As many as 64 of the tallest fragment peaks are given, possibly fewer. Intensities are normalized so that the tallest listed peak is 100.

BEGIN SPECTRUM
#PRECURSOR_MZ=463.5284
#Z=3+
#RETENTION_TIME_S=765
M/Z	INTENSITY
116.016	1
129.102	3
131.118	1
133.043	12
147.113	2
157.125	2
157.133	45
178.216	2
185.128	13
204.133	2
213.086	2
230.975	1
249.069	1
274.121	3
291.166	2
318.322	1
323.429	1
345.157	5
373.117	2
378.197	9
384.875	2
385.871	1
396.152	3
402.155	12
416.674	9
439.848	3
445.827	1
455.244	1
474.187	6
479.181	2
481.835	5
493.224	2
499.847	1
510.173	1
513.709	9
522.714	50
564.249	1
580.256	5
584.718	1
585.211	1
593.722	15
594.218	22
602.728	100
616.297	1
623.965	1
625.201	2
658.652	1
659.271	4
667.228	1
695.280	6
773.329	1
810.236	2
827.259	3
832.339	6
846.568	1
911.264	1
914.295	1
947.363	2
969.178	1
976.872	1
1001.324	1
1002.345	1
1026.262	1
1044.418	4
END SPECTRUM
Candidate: ALC(cam)PDHDSDSSGK
Estimated probability: 99%
Theoretical neutral mass: 1387.5674 Da; Matched intensity: 88%; Cleavages seen: 12 of 12
Fragment annotation: 147.113 (y1), 204.133 (y2), 291.166 (y3), 378.197 (y4), 493.224 (y5), 580.256 (y6), 695.280 (y7), 832.339 (y8), 416.674 (y8 2+), 947.363 (y9), 474.187 (y9 2+), 1044.418 (y10), 522.714 (y10 2+), 602.728 (y11 2+), 402.155 (y11 3+), 659.271 (y12 2+), 439.848 (y12 3+), 185.128 (b2), 345.157 (b3), 129.102 (y1-H2O), 513.709 (y10-H2O 2+), 593.722 (y11-H2O 2+), 594.218 (y11-NH3 2+), 157.133 (a2), 213.086 (int(PD)), 274.121 (int(LC(cam))), 373.117 (int(C(cam)PD)), 510.173 (int(C(cam)PDH)), 667.228 (int(PDHDSD)), 133.043 (imm. C(cam))

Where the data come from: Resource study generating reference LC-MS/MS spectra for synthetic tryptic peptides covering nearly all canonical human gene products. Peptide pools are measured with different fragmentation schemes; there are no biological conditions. Sample conditions: run type: standard. Tandem mass spectra were obtained by HCD. These are synthetic peptides, not a digest.